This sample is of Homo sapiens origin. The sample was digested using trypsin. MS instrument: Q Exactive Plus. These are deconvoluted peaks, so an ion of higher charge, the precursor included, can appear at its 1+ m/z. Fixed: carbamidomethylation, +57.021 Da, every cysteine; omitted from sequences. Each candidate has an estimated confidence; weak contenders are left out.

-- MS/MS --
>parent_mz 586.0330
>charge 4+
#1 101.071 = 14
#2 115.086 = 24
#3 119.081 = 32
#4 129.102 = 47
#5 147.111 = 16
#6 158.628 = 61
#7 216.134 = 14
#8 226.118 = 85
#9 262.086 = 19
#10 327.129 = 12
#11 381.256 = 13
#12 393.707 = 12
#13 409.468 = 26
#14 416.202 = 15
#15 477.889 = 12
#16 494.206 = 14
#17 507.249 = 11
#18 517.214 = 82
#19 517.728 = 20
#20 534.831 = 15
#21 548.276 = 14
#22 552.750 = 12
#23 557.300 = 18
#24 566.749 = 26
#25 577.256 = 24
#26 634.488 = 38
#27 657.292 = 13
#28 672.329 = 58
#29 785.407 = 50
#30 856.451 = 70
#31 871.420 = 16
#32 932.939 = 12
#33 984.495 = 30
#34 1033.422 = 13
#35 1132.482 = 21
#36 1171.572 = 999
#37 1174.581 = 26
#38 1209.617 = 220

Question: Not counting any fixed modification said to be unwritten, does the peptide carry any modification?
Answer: Negative.

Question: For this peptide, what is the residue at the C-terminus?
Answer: Lysine (K).

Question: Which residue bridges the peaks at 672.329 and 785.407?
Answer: For a gap of 113.078, the match is leucine or isoleucine (L/I), with residue mass 113.084.

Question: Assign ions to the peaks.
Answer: 147.11: y1, 557.30: y5, 672.33: y6, 785.41: y7, 856.45: y8, 984.50: y9, 1209.62: y11, 932.94: y17(2+), 262.09: b2, 1033.42: b9, 517.21: b9(2+), 1132.48: b10, 566.75: b10(2+), 129.10: y1-H2O, 548.28: y10-NH3(2+), 101.07: Q immonium

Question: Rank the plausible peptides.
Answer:
1) TCSKPSENEVPQQAIDSHSVK - 0.99

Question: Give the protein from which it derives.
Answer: Transforming acidic coiled-coil-containing protein 1 (TACC1, O75410), residues 113 to 133.

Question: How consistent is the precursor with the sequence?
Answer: The error is +0.6 ppm relative to the theoretical m/z of 586.0327.

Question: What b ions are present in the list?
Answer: b2, b9 and b10.

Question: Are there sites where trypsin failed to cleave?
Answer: Missed sites: 0.